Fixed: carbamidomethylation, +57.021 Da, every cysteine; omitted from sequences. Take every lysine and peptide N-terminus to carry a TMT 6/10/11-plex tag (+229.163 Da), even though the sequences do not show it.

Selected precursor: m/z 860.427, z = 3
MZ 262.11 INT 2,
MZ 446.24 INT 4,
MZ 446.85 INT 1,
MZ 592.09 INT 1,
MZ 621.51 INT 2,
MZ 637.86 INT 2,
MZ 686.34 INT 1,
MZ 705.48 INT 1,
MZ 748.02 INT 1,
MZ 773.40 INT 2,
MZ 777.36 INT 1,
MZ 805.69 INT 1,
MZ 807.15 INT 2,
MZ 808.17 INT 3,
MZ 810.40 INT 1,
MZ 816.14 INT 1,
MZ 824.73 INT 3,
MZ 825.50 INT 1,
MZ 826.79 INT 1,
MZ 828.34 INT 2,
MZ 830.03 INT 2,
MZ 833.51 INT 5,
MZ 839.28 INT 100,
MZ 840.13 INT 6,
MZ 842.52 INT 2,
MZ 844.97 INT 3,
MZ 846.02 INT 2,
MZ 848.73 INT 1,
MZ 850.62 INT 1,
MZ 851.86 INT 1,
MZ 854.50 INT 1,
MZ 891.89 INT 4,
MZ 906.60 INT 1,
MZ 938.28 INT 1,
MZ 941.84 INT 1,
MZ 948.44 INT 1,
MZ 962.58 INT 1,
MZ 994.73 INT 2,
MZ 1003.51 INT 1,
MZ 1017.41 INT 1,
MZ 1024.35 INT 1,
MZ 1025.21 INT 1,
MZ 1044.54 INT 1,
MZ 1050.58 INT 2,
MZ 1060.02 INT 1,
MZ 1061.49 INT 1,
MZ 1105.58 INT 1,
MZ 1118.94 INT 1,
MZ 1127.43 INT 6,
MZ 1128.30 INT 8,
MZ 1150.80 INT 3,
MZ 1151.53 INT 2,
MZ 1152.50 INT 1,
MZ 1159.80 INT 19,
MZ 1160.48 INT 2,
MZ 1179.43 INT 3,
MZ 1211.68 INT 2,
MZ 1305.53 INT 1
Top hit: YLNRDPTGQPGGELM(+15.99)LGGTDSR, probability 0.90
Theoretical neutral mass: 2578.2649 Da; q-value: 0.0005; Protein match: Cathepsin D (Ctsd, P24268); Location: 227-248; Specificity: one end was not made by the enzyme; Order not shown by the fragments: Y1-D5, P6-Q9, P10-E13, L14-D20, S21-R22
Peak assignments:
MZ 262.11 INT 2 "y2",
MZ 446.24 INT 4 "b5^2",
MZ 446.85 INT 1 "?",
MZ 592.09 INT 1 "?",
MZ 621.51 INT 2 "?",
MZ 637.86 INT 2 "b9^2",
MZ 686.34 INT 1 "?",
MZ 705.48 INT 1 "?",
MZ 748.02 INT 1 "?",
MZ 773.40 INT 2 "?",
MZ 777.36 INT 1 "?",
MZ 805.69 INT 1 "?",
MZ 807.15 INT 2 "?",
MZ 808.17 INT 3 "b13^2",
MZ 810.40 INT 1 "?",
MZ 816.14 INT 1 "?",
MZ 824.73 INT 3 "?",
MZ 825.50 INT 1 "?",
MZ 826.79 INT 1 "?",
MZ 828.34 INT 2 "?",
MZ 830.03 INT 2 "?",
MZ 833.51 INT 5 "?",
MZ 839.28 INT 100 "?",
MZ 840.13 INT 6 "?",
MZ 842.52 INT 2 "?",
MZ 844.97 INT 3 "y17^2",
MZ 846.02 INT 2 "?",
MZ 848.73 INT 1 "?",
MZ 850.62 INT 1 "?",
MZ 851.86 INT 1 "?",
MZ 854.50 INT 1 "?",
MZ 891.89 INT 4 "?",
MZ 906.60 INT 1 "?",
MZ 938.28 INT 1 "?",
MZ 941.84 INT 1 "?",
MZ 948.44 INT 1 "?",
MZ 962.58 INT 1 "?",
MZ 994.73 INT 2 "?",
MZ 1003.51 INT 1 "?",
MZ 1017.41 INT 1 "?",
MZ 1024.35 INT 1 "?",
MZ 1025.21 INT 1 "?",
MZ 1044.54 INT 1 "?",
MZ 1050.58 INT 2 "?",
MZ 1060.02 INT 1 "?",
MZ 1061.49 INT 1 "?",
MZ 1105.58 INT 1 "?",
MZ 1118.94 INT 1 "?",
MZ 1127.43 INT 6 "?",
MZ 1128.30 INT 8 "?",
MZ 1150.80 INT 3 "b20-18^2",
MZ 1151.53 INT 2 "?",
MZ 1152.50 INT 1 "?",
MZ 1159.80 INT 19 "b20^2",
MZ 1160.48 INT 2 "?",
MZ 1179.43 INT 3 "?",
MZ 1211.68 INT 2 "?",
MZ 1305.53 INT 1 "?"

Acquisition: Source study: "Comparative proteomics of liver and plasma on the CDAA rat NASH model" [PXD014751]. The sample analysed here came from Rattus norvegicus. Sample details: strain: Han Wistar (RjHan:WI); time: 12 weeks on diet; diet: CDAA and CSAA animals mixed in one TMT plex. Enzymatic digestion was performed using trypsin. Acquired on Orbitrap Fusion Lumos with CID. Fragment m/z values are accurate only to about 0.5.